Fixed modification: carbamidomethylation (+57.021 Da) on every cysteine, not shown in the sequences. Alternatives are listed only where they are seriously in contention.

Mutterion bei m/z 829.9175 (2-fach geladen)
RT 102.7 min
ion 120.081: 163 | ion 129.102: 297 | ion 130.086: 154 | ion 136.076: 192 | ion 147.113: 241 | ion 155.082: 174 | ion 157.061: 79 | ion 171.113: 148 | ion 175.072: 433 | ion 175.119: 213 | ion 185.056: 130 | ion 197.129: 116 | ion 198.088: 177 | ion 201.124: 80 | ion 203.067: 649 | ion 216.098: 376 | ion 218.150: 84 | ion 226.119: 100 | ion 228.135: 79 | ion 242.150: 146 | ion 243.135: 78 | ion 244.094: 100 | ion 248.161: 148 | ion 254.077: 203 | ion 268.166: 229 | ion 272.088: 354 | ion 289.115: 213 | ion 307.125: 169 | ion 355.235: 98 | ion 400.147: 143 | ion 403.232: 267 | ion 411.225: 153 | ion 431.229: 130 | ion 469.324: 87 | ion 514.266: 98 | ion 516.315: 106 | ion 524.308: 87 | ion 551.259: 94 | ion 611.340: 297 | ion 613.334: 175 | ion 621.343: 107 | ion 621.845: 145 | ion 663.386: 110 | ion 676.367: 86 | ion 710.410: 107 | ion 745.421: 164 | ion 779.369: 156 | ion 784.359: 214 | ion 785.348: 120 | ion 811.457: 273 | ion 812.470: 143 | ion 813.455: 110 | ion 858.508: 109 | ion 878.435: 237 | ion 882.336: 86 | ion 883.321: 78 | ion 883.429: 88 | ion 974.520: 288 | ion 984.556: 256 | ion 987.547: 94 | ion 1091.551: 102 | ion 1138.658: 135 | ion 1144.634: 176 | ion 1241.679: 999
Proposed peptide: DSSQPGLYTVSLYTK [99%]
Mods: none
Formula: C74H115N17O26
Theoretical neutral mass: 1657.8199 Da
Taxon: Homo sapiens
Order not shown by the fragments: D1-S2, S3-Q4, G6-L7
Fragment assignments:
| m/z | ion |
|---|---|
| 129.102 | y1-H2O |
| 130.086 | y1-NH3 |
| 136.076 | imm Y |
| 147.113 | y1 |
| 155.082 | int(PG) |
| 171.113 | int(GL) |
| 175.072 | a2 |
| 185.056 | b2-H2O |
| 198.088 | int(SQ-H2O) |
| 201.124 | int(TV) |
| 203.067 | b2 |
| 216.098 | int(SQ) |
| 226.119 | int(QP) |
| 248.161 | y2 |
| 268.166 | int(PGL) |
| 272.088 | b3-H2O |
| 400.147 | b4-H2O |
| 411.225 | y3 |
| 431.229 | int(PGLY) |
| 524.308 | y4 |
| 611.340 | y5 |
| 621.343 | y11(2+) |
| 621.845 | y11(2+)+i |
| 676.367 | y12-H2O(2+) |
| 710.410 | y6 |
| 811.457 | y7 |
| 974.520 | y8 |
| 1144.634 | y10 |
| 1241.679 | y11 |

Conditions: The sample originates from Homo sapiens. Sample details: strain: MOLM-14; material: cells; genotype: NRAS G12C; extract: multiplexed kinase inhibitor bead enrichment. Protein digestion was performed with trypsin. The instrument was Q Exactive HF, and the fragmentation method was HCD.